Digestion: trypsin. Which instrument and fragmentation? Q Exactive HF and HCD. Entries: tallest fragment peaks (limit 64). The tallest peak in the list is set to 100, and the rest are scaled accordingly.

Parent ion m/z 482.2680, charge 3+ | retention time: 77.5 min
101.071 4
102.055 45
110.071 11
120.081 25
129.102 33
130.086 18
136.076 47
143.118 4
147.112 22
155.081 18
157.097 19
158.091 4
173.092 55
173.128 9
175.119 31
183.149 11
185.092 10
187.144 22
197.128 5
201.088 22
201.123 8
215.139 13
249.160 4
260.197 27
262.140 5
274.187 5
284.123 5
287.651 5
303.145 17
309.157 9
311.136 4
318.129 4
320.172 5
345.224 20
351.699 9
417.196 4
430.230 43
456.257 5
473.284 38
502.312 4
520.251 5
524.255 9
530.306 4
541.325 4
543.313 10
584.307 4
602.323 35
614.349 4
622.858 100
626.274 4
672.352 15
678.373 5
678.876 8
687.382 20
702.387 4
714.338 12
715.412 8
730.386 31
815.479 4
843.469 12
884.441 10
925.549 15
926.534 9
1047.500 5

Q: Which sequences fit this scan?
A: AEYRPLLEQAVR [very high]

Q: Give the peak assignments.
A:
- 175.119: y1
- 274.187: y2
- 345.224: y3
- 473.284: y4
- 602.323: y5
- 715.412: y6
- 925.549: y8
- 541.325: y9^2
- 622.858: y10^2
- 687.382: y11^2
- 201.088: b2
- 520.251: b4
- 309.157: b5^2
- 730.386: b6
- 843.469: b7
- 158.091: y1-17
- 456.257: y4-17
- 584.307: y5-18
- 614.349: y10-17^2
- 678.373: y11-18^2
- 678.876: y11-17^2
- 173.092: a2
- 815.479: a7
- 320.172: internal YR
- 530.306: internal YRPL
- 101.071: imm. Q
- 102.055: imm. E
- 136.076: imm. Y